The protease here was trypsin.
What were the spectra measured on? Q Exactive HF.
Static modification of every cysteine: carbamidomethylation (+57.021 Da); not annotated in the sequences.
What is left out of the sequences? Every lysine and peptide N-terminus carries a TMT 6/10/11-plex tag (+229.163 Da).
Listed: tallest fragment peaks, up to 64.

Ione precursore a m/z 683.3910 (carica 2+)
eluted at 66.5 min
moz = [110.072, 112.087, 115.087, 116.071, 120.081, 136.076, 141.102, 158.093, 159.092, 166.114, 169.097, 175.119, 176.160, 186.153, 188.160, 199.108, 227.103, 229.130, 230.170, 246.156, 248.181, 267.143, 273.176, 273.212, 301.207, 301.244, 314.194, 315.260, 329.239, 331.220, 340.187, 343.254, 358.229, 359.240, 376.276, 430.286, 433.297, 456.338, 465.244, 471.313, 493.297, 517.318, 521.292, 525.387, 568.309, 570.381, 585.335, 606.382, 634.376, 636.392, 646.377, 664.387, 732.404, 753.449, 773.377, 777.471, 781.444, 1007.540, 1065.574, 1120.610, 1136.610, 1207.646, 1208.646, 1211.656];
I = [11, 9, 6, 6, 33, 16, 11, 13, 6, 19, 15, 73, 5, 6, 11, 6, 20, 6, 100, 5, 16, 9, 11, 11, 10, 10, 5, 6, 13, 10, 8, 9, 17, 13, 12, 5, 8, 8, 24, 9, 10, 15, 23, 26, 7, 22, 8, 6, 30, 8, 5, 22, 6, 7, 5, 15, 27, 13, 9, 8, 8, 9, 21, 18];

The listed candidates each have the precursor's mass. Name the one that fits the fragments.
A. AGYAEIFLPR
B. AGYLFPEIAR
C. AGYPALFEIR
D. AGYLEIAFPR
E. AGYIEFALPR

B (AGYLFPEIAR). b and y ion matches: 5 for A, 12 for B, 5 for C, 7 for D and 7 for E.

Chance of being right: 99%
What each peak is:
y(1)	175.119
y(2)	246.156
y(3)	359.240
y(5)	585.335
y(6)	732.404
y(9)	1065.574
b(1)	301.207
b(2)	358.229
b(3)	521.292
b(4)	634.376
b(5)	781.444
b(7)	1007.540
y(1)-NH3	158.093
y(2)-NH3	229.130
y(5)-NH3	568.309
a(1)	273.212
a(3)	493.297
a(4)	606.382
a(5)	753.449
internal-PEI	340.187
R-NH3 immonium	112.087
F immonium	120.081
Y immonium	136.076
cleaved tag	230.170
Apparently also in the isolation window: VTSFLLDDPAIDSDRR [z=3] - y(2) 331.220, b(2) 430.286, b(3) 517.318, b(4) 664.387, b(5) 777.471, b(8) 1120.610